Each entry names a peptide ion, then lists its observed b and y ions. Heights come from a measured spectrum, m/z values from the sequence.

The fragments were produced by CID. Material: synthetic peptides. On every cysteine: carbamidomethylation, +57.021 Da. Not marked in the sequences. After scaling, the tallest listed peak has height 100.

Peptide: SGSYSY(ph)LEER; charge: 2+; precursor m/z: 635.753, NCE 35
232.093   7% <b3>
304.162   18% <y2>
395.156   7% <b4>
433.204   17% <y3>
438.679   4% <y6^2>
482.188   6% <b5>
520.210   53% <y7^2>
546.288   30% <y4>
563.726   34% <y8^2>
592.237   7% <y9^2>
725.218   4% <b6>
789.318   44% <y5>
838.302   7% <b7>
876.350   100% <y6>
967.344   11% <b8>
1039.413   24% <y7>
1096.387   7% <b9>
1126.445   2% <y8>

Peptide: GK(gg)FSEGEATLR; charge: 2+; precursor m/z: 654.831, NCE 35
288.203   5% <y2>
300.167   20% <b2>
389.251   12% <y3>
447.235   31% <b3>
460.288   20% <y4>
534.267   8% <b4>
589.330   10% <y5>
626.320   13% <y10^2>
646.352   62% <y6>
663.310   8% <b5>
720.331   3% <b6>
775.394   21% <y7>
849.374   9% <b7>
862.427   72% <y8>
920.411   8% <b8>
1009.495   100% <y9>
1021.458   4% <b9>
1134.543   6% <b10>

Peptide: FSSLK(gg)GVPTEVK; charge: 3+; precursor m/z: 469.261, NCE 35
235.108   1% <b2>
246.181   1% <y2>
287.166   23% <y5^2>
339.184   2% <b5^2>
417.229   89% <b7^2>
435.224   7% <b4>
476.271   1% <y4>
486.280   1% <y8^2>
573.324   100% <y5>
580.801   2% <b10^2>
586.338   2% <y10^2>
630.335   1% <b11^2>
677.362   2% <b5>
729.414   2% <y7>
734.383   2% <b6>
833.452   6% <b7>

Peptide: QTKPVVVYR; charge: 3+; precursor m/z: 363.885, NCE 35
169.595   1% <y2^2>
175.119   3% <y1>
219.129   15% <y3^2>
268.663   26% <y4^2>
277.668   3% <b5^2>
318.197   17% <y5^2>
327.203   15% <b6^2>
338.182   32% <y2>
358.208   100% <b3>
366.724   2% <y6^2>
376.737   4% <b7^2>
430.771   4% <y7^2>
437.251   70% <y3>
458.269   2% <b8^2>
481.295   2% <y8^2>
536.319   61% <y4>
554.330   3% <b5>
635.388   3% <y5>
653.398   3% <b6>

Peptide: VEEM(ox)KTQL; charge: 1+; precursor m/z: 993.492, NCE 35
358.161   5% <b3>
489.303   8% <y4>
505.196   17% <b4>
633.291   42% <b5>
636.339   19% <y5>
734.339   65% <b6>
765.381   24% <y6>
862.398   100% <b7>
894.424   6% <y7>

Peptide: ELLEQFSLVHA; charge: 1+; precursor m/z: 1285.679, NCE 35
439.266   5% <y4>
485.261   1% <b4>
526.298   6% <y5>
613.319   3% <b5>
673.367   5% <y6>
760.388   7% <b6>
801.425   7% <y7>
847.420   11% <b7>
930.468   13% <y8>
960.504   21% <b8>
1043.552   6% <y9>
1059.572   51% <b9>
1156.636   7% <y10>
1196.631   100% <b10>

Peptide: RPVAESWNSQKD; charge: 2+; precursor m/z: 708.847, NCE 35
254.161   7% <b2>
262.140   14% <y2>
353.230   9% <b3>
389.180   2% <y6^2>
390.198   5% <y3>
413.714   4% <b7^2>
424.267   11% <b4>
470.735   4% <b8^2>
477.230   11% <y4>
497.217   2% <y8^2>
514.251   23% <b9^2>
532.736   4% <y9^2>
553.309   40% <b5>
578.281   11% <b10^2>
582.270   2% <y10^2>
591.273   14% <y5>
630.796   4% <y11^2>
640.341   18% <b6>
642.328   23% <b11^2>
777.353   4% <y6>
826.421   33% <b7>
864.385   16% <y7>
940.464   56% <b8>
993.427   4% <y8>
1027.496   37% <b9>
1064.464   4% <y9>
1155.554   100% <b10>
1163.533   7% <y10>
1260.585   12% <y11>

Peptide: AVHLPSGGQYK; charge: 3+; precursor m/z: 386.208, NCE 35
171.113   18% <b2>
248.132   9% <y4^2>
259.658   27% <b5^2>
276.642   45% <y5^2>
303.174   45% <b6^2>
308.172   27% <b3>
310.176   9% <y2>
331.685   18% <b7^2>
360.195   18% <b8^2>
368.685   27% <y7^2>
421.256   45% <b4>
493.756   27% <y9^2>
495.256   36% <y4>
543.291   9% <y10^2>
552.278   100% <y5>
605.341   18% <b6>
639.310   27% <y6>

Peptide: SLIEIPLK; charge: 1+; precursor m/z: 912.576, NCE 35
260.197   1% <y2>
314.207   5% <b3>
357.250   100% <y3>
443.250   28% <b4>
470.334   32% <y4>
556.334   9% <b5>
599.376   9% <y5>
653.387   8% <b6>
712.460   5% <y6>
766.471   4% <b7>

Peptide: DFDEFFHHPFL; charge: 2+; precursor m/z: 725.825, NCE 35
263.103   11% <b2>
279.170   7% <y2>
376.223   36% <y3>
378.130   14% <b3>
472.742   4% <y7^2>
507.172   13% <b4>
513.282   14% <y4>
537.264   18% <y8^2>
538.217   8% <b8^2>
586.743   13% <b9^2>
594.777   30% <y9^2>
650.341   31% <y5>
654.241   13% <b5>
660.278   63% <b10^2>
668.311   63% <y10^2>
797.409   38% <y6>
801.309   8% <b6>
938.368   29% <b7>
944.478   38% <y7>
1073.520   12% <y8>
1075.427   100% <b8>
1172.480   4% <b9>
1188.547   17% <y9>

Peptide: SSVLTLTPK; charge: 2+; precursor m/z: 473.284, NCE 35
147.113   4% <y1>
175.071   14% <b2>
244.166   25% <y2>
274.140   23% <b3>
345.213   80% <y3>
386.252   32% <y7^2>
387.224   30% <b4>
429.768   2% <y8^2>
458.297   29% <y4>
488.271   11% <b5>
559.345   68% <y5>
601.356   34% <b6>
672.429   100% <y6>
702.403   19% <b7>
771.497   49% <y7>

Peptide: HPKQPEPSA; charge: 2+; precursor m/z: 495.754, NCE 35
235.119   14% <b2>
274.140   46% <y3>
403.182   6% <y4>
407.714   11% <b7^2>
427.224   100% <y8^2>
451.230   20% <b8^2>
717.368   34% <b6>
756.389   23% <y7>
853.441   57% <y8>

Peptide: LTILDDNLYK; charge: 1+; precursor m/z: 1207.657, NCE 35
423.260   7% <y3>
441.307   7% <b4>
537.303   74% <y4>
556.334   4% <b5>
652.330   82% <y5>
671.361   10% <b6>
767.357   100% <y6>
785.404   23% <b7>
880.441   75% <y7>
898.488   50% <b8>
993.525   30% <y8>
1061.551   17% <b9>
1094.573   6% <y9>

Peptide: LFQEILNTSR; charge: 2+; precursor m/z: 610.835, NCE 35
261.160   14% <b2>
262.151   14% <y2>
363.199   22% <y3>
389.218   17% <b3>
477.242   87% <y4>
480.759   56% <y8^2>
518.261   32% <b4>
554.293   10% <y9^2>
590.326   100% <y5>
631.345   52% <b5>
703.410   38% <y6>
744.429   62% <b6>
832.452   56% <y7>
858.472   13% <b7>
959.520   14% <b8>
960.511   59% <y8>
1046.552   5% <b9>
1107.579   2% <y9>